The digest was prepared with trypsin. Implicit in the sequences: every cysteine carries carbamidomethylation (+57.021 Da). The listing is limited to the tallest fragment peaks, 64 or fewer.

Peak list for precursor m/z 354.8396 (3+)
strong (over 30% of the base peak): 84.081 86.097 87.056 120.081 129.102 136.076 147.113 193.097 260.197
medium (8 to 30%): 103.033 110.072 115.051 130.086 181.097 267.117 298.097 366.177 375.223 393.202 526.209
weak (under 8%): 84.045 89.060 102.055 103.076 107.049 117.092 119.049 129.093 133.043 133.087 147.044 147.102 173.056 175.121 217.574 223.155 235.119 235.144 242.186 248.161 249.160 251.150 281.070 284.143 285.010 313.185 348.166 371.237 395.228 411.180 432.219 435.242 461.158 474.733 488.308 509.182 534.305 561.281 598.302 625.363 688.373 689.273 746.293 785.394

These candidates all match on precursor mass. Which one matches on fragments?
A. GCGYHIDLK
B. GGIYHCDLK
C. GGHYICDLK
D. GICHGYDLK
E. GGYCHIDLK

Answer: E, GGYCHIDLK.

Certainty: almost certain
Peak labels:
  147.113 y1
  260.197 y2
  375.223 y3
  488.308 y4
  625.363 y5
  313.185 y5²⁺
  785.394 y6
  393.202 y6²⁺
  474.733 y7²⁺
  115.051 b2
  129.102 y1-H2O
  130.086 y1-NH3
  242.186 y2-H2O
  87.056 a2
  223.155 int. HI-CO
  251.150 int. HI
  298.097 int. CH
  366.177 int. HID
  411.180 int. CHI
  461.158 int. YCH
  526.209 int. CHID
  84.081 imm(K-NH3)
  86.097 imm(L/I)
  110.072 imm(H)
  133.043 imm(C(cam))
  136.076 imm(Y)